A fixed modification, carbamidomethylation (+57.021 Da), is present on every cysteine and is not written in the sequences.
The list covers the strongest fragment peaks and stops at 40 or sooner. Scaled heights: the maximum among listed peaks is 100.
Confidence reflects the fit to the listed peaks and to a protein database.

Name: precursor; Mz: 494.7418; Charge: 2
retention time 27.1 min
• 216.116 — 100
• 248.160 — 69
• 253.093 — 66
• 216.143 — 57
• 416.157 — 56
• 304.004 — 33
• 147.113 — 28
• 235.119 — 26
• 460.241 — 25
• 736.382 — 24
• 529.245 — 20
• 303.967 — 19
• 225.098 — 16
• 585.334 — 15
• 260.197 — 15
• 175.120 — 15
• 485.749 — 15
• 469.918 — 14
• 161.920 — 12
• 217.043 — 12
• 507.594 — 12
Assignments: 147.11 = y1 +K | 248.16 = y2 +T | 460.24 = y4 +PD | 736.38 = y6 +YL | 253.09 = b2 +DH | 416.16 = b3 +Y | 529.25 = b4 +L | 225.10 = a2
Leading candidate: DHYLPDTK
Chance of being right: 99%
Elemental formula: C44H65N11O15 | Precursor error: +2.9 ppm | Backbone bonds with an ion: 5 of 7 | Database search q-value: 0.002 | Neutral mass: 987.469 Da | Residues the ladder does not order: D1-H2, P5-D6

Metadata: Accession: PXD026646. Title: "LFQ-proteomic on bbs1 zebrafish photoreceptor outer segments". The sample analysed here came from Danio rerio. Sample details: material: photoreceptor outer segments (retina); genotype: bbs1 knockout; time: adult, 5 months; extract: sucrose gradient enriched outer segments. The enzyme used for digestion was trypsin. Instrument used: Q Exactive HF. Fragmentation used: HCD.